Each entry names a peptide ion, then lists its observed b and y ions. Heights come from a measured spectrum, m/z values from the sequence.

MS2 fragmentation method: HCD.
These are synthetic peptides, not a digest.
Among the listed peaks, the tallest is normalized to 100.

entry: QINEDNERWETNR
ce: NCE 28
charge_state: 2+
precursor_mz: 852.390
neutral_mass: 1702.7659
ions:
  - [175.12, 20, "y_1"]
  - [242.15, 4, "b_2"]
  - [289.16, 3, "y_2"]
  - [390.21, 27, "y_3"]
  - [431.22, 4, "y_6++"]
  - [519.25, 4, "y_4"]
  - [552.76, 100, "y_8++"]
  - [600.26, 11, "b_5"]
  - [610.28, 20, "y_9++"]
  - [705.33, 16, "y_5"]
  - [731.82, 5, "y_11++"]
  - [788.36, 4, "y_12++"]
  - [861.43, 8, "y_6"]
  - [999.45, 8, "b_8"]
  - [1104.52, 5, "y_8"]
  - [1314.57, 14, "b_10"]
  - [1529.66, 3, "b_12"]

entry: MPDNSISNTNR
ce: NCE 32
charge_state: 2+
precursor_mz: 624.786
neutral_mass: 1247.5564
ions:
  - [175.12, 9, "y_1"]
  - [229.10, 8, "b_2"]
  - [289.16, 6, "y_2"]
  - [344.13, 12, "b_3"]
  - [390.21, 10, "y_3"]
  - [458.17, 7, "b_4"]
  - [504.25, 15, "y_4"]
  - [545.20, 6, "b_5"]
  - [559.27, 94, "y_10++"]
  - [591.28, 100, "y_5"]
  - [658.29, 1, "b_6"]
  - [704.37, 45, "y_6"]
  - [791.40, 47, "y_7"]
  - [905.44, 56, "y_8"]
  - [1020.47, 71, "y_9"]
  - [1117.52, 41, "y_10"]

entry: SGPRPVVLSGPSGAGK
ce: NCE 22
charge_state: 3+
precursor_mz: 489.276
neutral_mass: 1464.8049
ions:
  - [145.06, 3, "b_2"]
  - [147.11, 1, "y_1"]
  - [204.13, 1, "y_2"]
  - [242.11, 1, "b_3"]
  - [248.14, 1, "b_5++"]
  - [258.64, 19, "y_6++"]
  - [275.17, 1, "y_3"]
  - [287.15, 11, "y_7++"]
  - [297.67, 5, "b_6++"]
  - [330.67, 21, "y_8++"]
  - [332.19, 3, "y_4"]
  - [347.21, 24, "b_7++"]
  - [387.21, 20, "y_9++"]
  - [398.21, 1, "b_4"]
  - [403.75, 41, "b_8++"]
  - [419.22, 3, "y_5"]
  - [436.75, 1, "y_10++"]
  - [447.26, 21, "b_9++"]
  - [475.77, 3, "b_10++"]
  - [516.28, 43, "y_6"]
  - [567.82, 1, "b_12++"]
  - [573.30, 51, "y_7"]
  - [594.34, 25, "b_6"]
  - [631.85, 1, "b_14++"]
  - [660.33, 100, "y_8"]
  - [689.89, 1, "y_15++"]
  - [693.40, 98, "b_7"]
  - [773.42, 20, "y_9"]
  - [806.49, 21, "b_8"]
  - [872.48, 1, "y_10"]
  - [893.52, 4, "b_9"]
  - [950.54, 3, "b_10"]

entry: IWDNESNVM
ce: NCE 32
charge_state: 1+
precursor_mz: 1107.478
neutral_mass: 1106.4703
ions:
  - [300.17, 100, "b_2"]
  - [415.20, 58, "b_3"]
  - [529.24, 30, "b_4"]
  - [658.28, 65, "b_5"]
  - [745.32, 14, "b_6"]
  - [859.36, 16, "b_7"]
  - [958.43, 48, "b_8"]

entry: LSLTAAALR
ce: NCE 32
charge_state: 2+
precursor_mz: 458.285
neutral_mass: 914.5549
ions:
  - [175.12, 12, "y_1"]
  - [201.12, 27, "b_2"]
  - [288.20, 3, "y_2"]
  - [301.68, 2, "y_6++"]
  - [314.21, 1, "b_3"]
  - [358.23, 1, "y_7++"]
  - [359.24, 9, "y_3"]
  - [415.26, 2, "b_4"]
  - [430.28, 30, "y_4"]
  - [486.29, 1, "b_5"]
  - [501.31, 61, "y_5"]
  - [602.36, 100, "y_6"]
  - [715.45, 56, "y_7"]
  - [802.48, 53, "y_8"]

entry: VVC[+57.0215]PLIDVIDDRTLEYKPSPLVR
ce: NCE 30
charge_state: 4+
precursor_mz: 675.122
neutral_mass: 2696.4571
ions:
  - [175.12, 6, "y_1"]
  - [199.14, 30, "b_2"]
  - [334.71, 16, "y_6++"]
  - [359.17, 28, "b_3"]
  - [398.76, 4, "y_7++"]
  - [480.29, 4, "y_8++"]
  - [484.32, 6, "y_4"]
  - [525.29, 6, "y_13+++"]
  - [634.35, 7, "y_16+++"]
  - [668.41, 62, "y_6"]
  - [672.70, 14, "y_17+++"]
  - [710.39, 17, "y_18+++"]
  - [729.92, 6, "y_12++"]
  - [748.09, 11, "y_19+++"]
  - [780.44, 100, "y_20+++"]
  - [787.44, 17, "y_13++"]
  - [833.78, 63, "y_21+++"]
  - [844.95, 7, "y_14++"]
  - [901.49, 15, "y_15++"]
  - [951.03, 12, "y_16++"]
  - [959.57, 5, "y_8"]
  - [1008.54, 36, "y_17++"]
  - [1065.08, 27, "y_18++"]
  - [1121.63, 10, "y_19++"]

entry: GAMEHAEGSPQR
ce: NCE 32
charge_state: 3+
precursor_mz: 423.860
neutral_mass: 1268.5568
ions:
  - [129.07, 28, "b_2"]
  - [175.12, 22, "y_1"]
  - [200.62, 25, "y_3++"]
  - [244.13, 2, "y_4++"]
  - [260.11, 1, "b_3"]
  - [303.18, 12, "y_2"]
  - [363.65, 1, "b_7++"]
  - [389.15, 1, "b_4"]
  - [400.23, 67, "y_3"]
  - [441.21, 100, "y_8++"]
  - [487.26, 11, "y_4"]
  - [505.74, 13, "y_9++"]
  - [544.28, 62, "y_5"]
  - [571.26, 38, "y_10++"]
  - [597.24, 2, "b_6"]
  - [606.77, 2, "y_11++"]
  - [673.33, 62, "y_6"]
  - [744.36, 96, "y_7"]
  - [783.31, 2, "b_8"]
  - [870.34, 1, "b_9"]
  - [881.42, 14, "y_8"]
  - [967.39, 1, "b_10"]
  - [1010.47, 3, "y_9"]

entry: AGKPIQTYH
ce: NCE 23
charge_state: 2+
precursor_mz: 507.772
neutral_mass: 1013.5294
ions:
  - [156.08, 22, "y_1"]
  - [257.16, 18, "b_3"]
  - [319.14, 4, "y_2"]
  - [354.21, 2, "b_4"]
  - [379.70, 4, "y_6++"]
  - [420.19, 3, "y_3"]
  - [443.74, 19, "y_7++"]
  - [467.30, 3, "b_5"]
  - [472.25, 4, "y_8++"]
  - [548.25, 3, "y_4"]
  - [595.36, 2, "b_6"]
  - [661.33, 3, "y_5"]
  - [758.38, 100, "y_6"]
  - [859.47, 16, "b_8"]

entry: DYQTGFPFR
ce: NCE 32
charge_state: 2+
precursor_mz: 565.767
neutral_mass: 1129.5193
ions:
  - [175.12, 12, "y_1"]
  - [279.10, 18, "b_2"]
  - [283.66, 1, "y_4++"]
  - [322.19, 4, "y_2"]
  - [407.16, 9, "b_3"]
  - [419.24, 62, "y_3"]
  - [508.20, 3, "b_4"]
  - [566.31, 21, "y_4"]
  - [623.33, 66, "y_5"]
  - [724.38, 100, "y_6"]
  - [852.44, 43, "y_7"]